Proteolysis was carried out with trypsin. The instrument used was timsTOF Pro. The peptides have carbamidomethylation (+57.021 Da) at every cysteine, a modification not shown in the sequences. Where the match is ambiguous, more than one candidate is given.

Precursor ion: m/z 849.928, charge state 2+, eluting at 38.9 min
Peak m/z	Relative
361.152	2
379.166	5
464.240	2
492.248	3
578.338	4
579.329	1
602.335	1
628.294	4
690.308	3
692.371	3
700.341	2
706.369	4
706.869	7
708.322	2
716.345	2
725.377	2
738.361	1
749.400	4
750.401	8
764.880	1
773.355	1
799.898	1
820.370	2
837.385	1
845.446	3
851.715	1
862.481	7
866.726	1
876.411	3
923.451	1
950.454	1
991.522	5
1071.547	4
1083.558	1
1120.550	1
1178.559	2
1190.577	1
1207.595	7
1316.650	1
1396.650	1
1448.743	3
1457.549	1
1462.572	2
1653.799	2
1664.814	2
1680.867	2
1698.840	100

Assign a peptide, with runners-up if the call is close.
1) YSQISEEIGNGFNIK (99%)

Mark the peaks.
361.152 b3-H2O+, 379.166 b3+, 492.248 b4+, 578.338 y5+, 690.308 b6-H2O+, 692.371 y6+, 708.322 b6+, 749.400 y7+, 845.446 y8-NH3+, 862.481 y8+, 950.454 b8+, 991.522 y9+, 1120.550 y10+, 1190.577 y11-NH3+, 1207.595 y11+, 1448.743 y13+, 1698.840 precursor+

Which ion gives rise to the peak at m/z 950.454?
At m/z 950.454: b8+, corresponding to the first 8 residues (YSQISEEI), charge 1+.

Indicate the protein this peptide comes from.
SMI1/KNR4 family protein (SAMN05444388_11049, A0A1M5SLN3), residues 319 to 333.

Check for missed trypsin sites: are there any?
Count: 0.